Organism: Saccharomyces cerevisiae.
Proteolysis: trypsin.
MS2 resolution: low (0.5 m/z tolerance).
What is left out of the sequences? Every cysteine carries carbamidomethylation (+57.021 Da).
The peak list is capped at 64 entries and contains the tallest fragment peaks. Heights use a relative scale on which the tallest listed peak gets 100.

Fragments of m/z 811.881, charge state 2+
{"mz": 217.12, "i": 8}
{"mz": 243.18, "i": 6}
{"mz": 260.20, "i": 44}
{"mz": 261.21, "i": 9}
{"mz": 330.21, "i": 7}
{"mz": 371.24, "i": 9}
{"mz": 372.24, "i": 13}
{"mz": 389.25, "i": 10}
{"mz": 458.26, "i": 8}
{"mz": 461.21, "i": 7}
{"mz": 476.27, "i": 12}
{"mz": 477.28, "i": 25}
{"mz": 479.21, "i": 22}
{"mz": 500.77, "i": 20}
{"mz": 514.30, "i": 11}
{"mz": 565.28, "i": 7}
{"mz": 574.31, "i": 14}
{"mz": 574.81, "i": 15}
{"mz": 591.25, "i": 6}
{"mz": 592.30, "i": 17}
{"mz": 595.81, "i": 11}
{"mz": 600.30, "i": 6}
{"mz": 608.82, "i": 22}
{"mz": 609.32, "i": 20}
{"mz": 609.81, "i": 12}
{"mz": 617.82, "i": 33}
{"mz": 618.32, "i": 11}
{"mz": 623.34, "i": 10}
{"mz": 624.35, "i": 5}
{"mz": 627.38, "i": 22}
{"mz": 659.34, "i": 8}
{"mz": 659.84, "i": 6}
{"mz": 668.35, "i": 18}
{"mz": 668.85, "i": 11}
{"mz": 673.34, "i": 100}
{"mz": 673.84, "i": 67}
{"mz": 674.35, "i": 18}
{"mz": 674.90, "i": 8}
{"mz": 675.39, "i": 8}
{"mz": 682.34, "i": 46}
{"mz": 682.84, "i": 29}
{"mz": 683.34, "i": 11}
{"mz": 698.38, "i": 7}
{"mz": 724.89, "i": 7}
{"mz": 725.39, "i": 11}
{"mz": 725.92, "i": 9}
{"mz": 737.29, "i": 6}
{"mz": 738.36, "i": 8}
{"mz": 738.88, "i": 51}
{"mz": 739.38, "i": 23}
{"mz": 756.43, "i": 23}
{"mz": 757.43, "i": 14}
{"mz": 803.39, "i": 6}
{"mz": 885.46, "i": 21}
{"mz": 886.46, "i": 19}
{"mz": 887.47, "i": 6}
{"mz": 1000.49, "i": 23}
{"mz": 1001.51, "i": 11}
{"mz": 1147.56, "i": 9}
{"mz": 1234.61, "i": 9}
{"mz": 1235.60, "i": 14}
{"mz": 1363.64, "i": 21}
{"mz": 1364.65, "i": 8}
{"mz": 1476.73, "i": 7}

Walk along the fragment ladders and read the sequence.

Precursor m/z 811.881 at 2+ works out to 1621.747 Da neutral mass.

y fragments, read from the C-terminus, starting with one water and one proton (19.018):
y2 260.20: +241.18 = a gap (could be K/Q + L/I, in either order)
y3 389.25: +129.05 = E
y4 476.27: +87.02 = S
y5 623.34: +147.07 = F
y6 738.36: +115.02 = D
Delta mass, final y ion to intact peptide (MH+): 884.39 = a gap, not read here

We read the b series from the N-terminus, starting from a proton (1.007):
b? 514.30: +513.29 = a gap, not read here
b? 627.38: +113.08 = L/I
b? 756.43: +129.05 = E
b? 885.46: +129.03 = E
b? 1000.49: +115.03 = D
b? 1147.56: +147.07 = F
b? 1234.61: +87.05 = S
b? 1363.64: +129.03 = E
b? 1476.73: +113.09 = L/I
Taking water and the last b ion from MH+ leaves 128.01 = K/Q

Result: <gap 513.29>LEEDFSEL(K/Q), incomplete where a mass is shown. Read L as L or I.

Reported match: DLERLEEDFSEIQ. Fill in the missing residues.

Gap 513.29 -> DLER (513.255)
Its calculated mass is 1621.747 Da, and the precursor gives 1621.747.

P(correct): 99%
Marked peaks:
243.18 y2-NH3
260.20 y2
330.21 a3
371.24 y3-H2O
372.24 y3-NH3
389.25 y3
458.26 y4-H2O
476.27 y4
500.77 b8(2+)
514.30 b4
574.31 b9(2+)
609.32 b5-H2O
617.82 b10(2+)
623.34 y5
627.38 b5
673.34 b11-H2O(2+)
682.34 b11(2+)
738.36 y6
738.88 b12(2+)
739.38 b6-NH3
756.43 b6
757.43 b6 13C
885.46 b7
1000.49 b8
1001.51 b8 13C
1147.56 b9
1234.61 b10
1363.64 b11
1364.65 b11 13C
1476.73 b12